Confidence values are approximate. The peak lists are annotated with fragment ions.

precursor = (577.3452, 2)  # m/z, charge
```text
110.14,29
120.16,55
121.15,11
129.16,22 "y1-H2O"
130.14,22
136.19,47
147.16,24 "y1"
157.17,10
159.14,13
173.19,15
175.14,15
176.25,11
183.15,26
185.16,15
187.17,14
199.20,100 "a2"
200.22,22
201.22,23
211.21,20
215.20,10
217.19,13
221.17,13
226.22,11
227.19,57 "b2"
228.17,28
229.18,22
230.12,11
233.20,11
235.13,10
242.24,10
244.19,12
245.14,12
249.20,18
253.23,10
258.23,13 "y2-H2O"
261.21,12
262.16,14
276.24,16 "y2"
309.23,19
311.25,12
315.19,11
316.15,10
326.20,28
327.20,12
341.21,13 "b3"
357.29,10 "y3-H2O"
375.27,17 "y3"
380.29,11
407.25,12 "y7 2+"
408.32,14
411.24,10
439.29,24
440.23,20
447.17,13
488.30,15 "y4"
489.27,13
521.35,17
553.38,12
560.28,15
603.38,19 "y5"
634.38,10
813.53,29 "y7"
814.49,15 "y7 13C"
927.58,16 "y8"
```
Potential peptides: {"LLNPLDIVEK": "99%"}
Formula: C53H92N12O16
Theoretical neutral mass: 1152.6754 Da
Matched intensity: 32%
Bonds covered: 7 of 9
Protein: Sec1 family domain-containing protein 2 isoform X1 (LOC552681, A0A7M7RBX3)
Residues: 649-658

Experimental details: Taxon: Apis mellifera. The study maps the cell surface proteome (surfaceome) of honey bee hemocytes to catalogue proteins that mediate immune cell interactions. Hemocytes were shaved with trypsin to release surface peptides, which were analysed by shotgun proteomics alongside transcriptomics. The sample: material: hemocytes; extract: cell-surface tryptic shaving peptides. The protease here was trypsin. MS/MS on Orbitrap Exploris 240, fragmentation by HCD. The fragment scans are low resolution (about ±0.5 m/z).